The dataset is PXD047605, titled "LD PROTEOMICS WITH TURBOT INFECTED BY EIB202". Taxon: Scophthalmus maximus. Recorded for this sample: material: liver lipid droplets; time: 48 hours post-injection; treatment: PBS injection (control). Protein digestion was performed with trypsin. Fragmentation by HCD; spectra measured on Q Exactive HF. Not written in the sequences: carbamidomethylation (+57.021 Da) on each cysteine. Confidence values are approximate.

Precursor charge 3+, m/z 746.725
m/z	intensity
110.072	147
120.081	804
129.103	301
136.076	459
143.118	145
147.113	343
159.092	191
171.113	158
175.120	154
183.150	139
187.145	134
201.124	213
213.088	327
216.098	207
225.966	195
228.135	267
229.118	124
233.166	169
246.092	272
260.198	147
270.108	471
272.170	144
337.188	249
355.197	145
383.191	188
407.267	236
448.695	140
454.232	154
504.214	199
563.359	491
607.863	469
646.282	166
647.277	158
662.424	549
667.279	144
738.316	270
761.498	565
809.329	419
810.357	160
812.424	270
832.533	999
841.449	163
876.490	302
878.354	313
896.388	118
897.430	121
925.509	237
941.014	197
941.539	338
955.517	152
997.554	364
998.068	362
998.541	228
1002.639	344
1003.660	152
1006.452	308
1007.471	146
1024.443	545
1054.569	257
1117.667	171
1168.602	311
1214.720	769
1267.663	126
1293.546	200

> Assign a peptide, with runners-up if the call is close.
YPSFGDAASQPDGLAVVGVFLK
Reliability: very likely

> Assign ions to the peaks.
832.533: y8; 120.081: F immonium; 1214.720: y12; 761.498: y7; 662.424: y6; 1024.443: b10; 563.359: y5; 270.108: internal PDG; 607.863: y12++; 136.076: Y immonium; 1002.639: y10; 147.113: y1; 213.088: internal PD; 129.103: y1-H2O; 738.316: b7; 407.267: y3; 216.098: internal SQ; 1293.546: b13; 504.214: internal PSFGD; 1117.667: y11; 171.113: internal GL; 454.232: internal PDGLA; 260.198: y2; 143.118: internal GL-CO; 667.279: b6; 896.388: b9

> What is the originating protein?
Carbonic anhydrase (F2P81_001081, A0A6A4TSY8), residues 127 to 148; number of other genes with the same peptide: 2.

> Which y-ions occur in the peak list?
y1, y2, y3, y5, y6, y7, y8, y10, y11 and y12.

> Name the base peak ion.
m/z 832.533: y8, the last 8 residues (AVVGVFLK), charge 1+.

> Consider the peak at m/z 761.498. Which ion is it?
The ion y7 gives the peak at m/z 761.498; it corresponds to the last 7 residues (VVGVFLK), charge 1+.